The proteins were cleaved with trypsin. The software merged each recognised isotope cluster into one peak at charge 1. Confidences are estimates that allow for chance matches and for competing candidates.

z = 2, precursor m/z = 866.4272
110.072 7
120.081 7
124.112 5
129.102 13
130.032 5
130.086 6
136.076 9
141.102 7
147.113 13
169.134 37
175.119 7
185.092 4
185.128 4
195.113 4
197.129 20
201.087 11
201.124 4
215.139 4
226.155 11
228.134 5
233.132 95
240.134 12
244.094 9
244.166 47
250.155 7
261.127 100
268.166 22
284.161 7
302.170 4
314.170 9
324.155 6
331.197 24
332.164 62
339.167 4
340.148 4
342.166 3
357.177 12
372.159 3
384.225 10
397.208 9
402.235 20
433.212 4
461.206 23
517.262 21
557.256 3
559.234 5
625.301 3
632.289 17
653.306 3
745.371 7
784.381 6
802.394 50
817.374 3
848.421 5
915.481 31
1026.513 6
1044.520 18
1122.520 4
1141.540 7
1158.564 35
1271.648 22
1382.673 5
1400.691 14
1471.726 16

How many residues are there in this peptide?
The peptide has 16 residues.

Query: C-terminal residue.
Lysine, symbol K.

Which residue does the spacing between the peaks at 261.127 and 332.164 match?
The residue matching the gap of 71.037 is alanine (A), residue mass 71.037.

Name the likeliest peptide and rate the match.
M[Oxidation]LAELNELGLDDASPK (almost certain, 99%)

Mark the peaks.
y1 +K: 147.113
y2 +P: 244.166
y3 +S: 331.197
y4 +A: 402.235
y5 +D: 517.262
y6 +D: 632.289
y7 +L: 745.371
y8 +G: 802.394
y9 +L: 915.481
y10 +E: 1044.520
y11 +N: 1158.564
y12 +L: 1271.648
y13 +E: 1400.691
y14 +A: 1471.726
b2 +M[Oxidation]L: 261.127
b3 +A: 332.164
b4 +E: 461.206
b7 +LNE: 817.374
y1-H2O: 129.102
y1-NH3: 130.086
y2-H2O: 226.155
y3-NH3: 314.170
y4-H2O: 384.225
y8-H2O: 784.381
y10-H2O: 1026.513
y11-NH3: 1141.540
y13-H2O: 1382.673
b2-CH4SO: 197.129
b3-CH4SO: 268.166
b4-CH4SO: 397.208
a2: 233.132
a4: 433.212
int SP: 185.092
int LA: 185.128
int AE: 201.087
int LN: 228.134
int NE: 244.094
int ELN-H2O: 339.167
int ELN: 357.177

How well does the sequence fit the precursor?
Error +0.1 ppm vs. calculated m/z 866.4271.

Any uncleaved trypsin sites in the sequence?
It has none.

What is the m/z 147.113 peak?
m/z 147.113 corresponds to y1, i.e. the last residue (K), charge 1+.

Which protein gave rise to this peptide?
Charged multivesicular body protein 7 (LOC118278716, A0A9R0E5S3, Spodoptera frugiperda), residues 431 to 446; number of other genes with the same peptide: 2.